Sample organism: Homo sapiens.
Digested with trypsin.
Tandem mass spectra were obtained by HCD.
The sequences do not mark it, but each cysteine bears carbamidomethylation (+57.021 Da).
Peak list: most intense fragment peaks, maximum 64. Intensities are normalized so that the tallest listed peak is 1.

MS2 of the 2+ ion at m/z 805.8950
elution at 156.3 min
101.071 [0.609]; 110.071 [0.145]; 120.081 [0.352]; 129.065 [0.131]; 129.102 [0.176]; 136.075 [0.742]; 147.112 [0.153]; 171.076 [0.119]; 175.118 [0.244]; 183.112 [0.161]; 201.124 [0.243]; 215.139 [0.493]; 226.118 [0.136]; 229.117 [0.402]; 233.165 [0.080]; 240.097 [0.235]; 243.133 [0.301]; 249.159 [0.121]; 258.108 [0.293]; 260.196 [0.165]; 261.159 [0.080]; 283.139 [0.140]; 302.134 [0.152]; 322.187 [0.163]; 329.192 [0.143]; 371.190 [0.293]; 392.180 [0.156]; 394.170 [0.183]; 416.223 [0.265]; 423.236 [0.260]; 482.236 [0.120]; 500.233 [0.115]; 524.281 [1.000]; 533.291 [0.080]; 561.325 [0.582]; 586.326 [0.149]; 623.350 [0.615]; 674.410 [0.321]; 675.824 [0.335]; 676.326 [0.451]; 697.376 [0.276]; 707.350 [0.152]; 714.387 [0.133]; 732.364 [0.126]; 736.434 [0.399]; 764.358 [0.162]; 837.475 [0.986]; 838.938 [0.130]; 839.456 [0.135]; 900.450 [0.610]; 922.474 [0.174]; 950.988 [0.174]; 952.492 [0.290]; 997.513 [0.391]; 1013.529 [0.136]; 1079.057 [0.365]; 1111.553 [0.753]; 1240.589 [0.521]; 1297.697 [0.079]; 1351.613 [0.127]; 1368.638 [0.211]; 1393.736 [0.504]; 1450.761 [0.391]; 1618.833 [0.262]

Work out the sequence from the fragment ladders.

The 2+ precursor ion, m/z 805.8950, has neutral mass 1609.775 Da.

y ions: C-terminus first, starting mass water plus a proton (19.018):
y1 175.118: +156.100 = R
y2 322.187: +147.069 = F
y3 423.236: +101.049 = T
y4 524.281: +101.045 = T
y5 623.350: +99.069 = V
y6 736.434: +113.084 = L/I
y7 837.475: +101.041 = T
y8 997.513: +160.038 = C(+57.02)
y9 1111.553: +114.040 = N
y10 1240.589: +129.036 = E
y11 1368.638: +128.049 = Q
The last y ion falls 242.14 short of MH+, which corresponds to possibly E + L/I, or K + N (order not shown)

Beginning at a proton (1.007), read the b ions from the N-terminus:
b2 243.133: +242.126 = possibly E + L/I, or K + N (order not shown)
b3 371.190: +128.057 = Q
b4 500.233: +129.043 = E

Partial sequence: [242.126 Da]QENCTLVTTFR. L stands for leucine or isoleucine, which have the same mass.

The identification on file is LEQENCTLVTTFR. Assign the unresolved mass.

Gap 242.126 -> LE (242.127)
Peptide mass: 1609.777 Da (calculated).

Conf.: confident
Fragment annotation:
immonium Q: 101.071
immonium F: 120.081
y1: 175.118
internal VT-H2O: 183.112
internal VT: 201.124
a2: 215.139
internal EQ-H2O: 240.097
b2: 243.133
internal EQ: 258.108
y2: 322.187
b3: 371.190
y3: 423.236
b4: 500.233
y4: 524.281
y5: 623.350
y11-H2O^2: 675.824
y11-NH3^2: 676.326
y6: 736.434
y7: 837.475
y8: 997.513
y9: 1111.553
y10: 1240.589
y11-NH3: 1351.613
y11: 1368.638